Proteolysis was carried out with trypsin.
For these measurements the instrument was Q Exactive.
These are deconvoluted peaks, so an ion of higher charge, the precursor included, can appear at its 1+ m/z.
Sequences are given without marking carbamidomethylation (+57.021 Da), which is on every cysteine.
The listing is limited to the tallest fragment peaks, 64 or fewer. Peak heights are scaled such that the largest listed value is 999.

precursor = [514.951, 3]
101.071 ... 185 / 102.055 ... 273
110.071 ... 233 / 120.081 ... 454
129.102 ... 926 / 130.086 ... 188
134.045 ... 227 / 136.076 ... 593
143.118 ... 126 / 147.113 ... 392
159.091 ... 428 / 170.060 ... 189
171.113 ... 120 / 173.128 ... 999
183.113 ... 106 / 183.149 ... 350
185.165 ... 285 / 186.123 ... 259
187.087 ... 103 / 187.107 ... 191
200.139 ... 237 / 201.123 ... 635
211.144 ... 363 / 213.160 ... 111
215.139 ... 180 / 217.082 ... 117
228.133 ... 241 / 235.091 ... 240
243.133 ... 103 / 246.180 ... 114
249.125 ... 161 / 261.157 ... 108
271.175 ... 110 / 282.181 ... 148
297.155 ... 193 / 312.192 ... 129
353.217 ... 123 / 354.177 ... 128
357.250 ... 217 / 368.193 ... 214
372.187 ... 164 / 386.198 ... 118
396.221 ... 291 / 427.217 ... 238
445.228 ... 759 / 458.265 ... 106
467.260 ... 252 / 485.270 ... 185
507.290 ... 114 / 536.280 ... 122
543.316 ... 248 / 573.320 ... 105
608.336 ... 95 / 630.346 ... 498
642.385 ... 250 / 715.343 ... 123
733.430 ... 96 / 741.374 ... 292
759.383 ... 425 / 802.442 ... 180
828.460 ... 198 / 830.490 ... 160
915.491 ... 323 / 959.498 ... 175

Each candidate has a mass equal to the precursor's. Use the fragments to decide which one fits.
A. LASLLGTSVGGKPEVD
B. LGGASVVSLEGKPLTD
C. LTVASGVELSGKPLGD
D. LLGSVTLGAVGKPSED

Option: B; peptide: LGGASVVSLEGKPLTD. How many b and y ions does each candidate match? 1 for A, 11 for B, 4 for C and 1 for D.

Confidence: secure
Interpreted peaks: 102.055: imm E; 134.045: y1+; 143.118: a2+; 171.113: b2+; 200.139: a3+; 217.082: y2-H2O+; 228.133: b3+; 235.091: y2+; 312.192: internal PLT; 368.193: b5-H2O+; 386.198: b5+; 427.217: y4-H2O+; 445.228: y4+; 467.260: b6-H2O+; 485.270: b6+; 573.320: y5+; 630.346: y6+; 741.374: y7-H2O+; 759.383: y7+; 959.498: y9+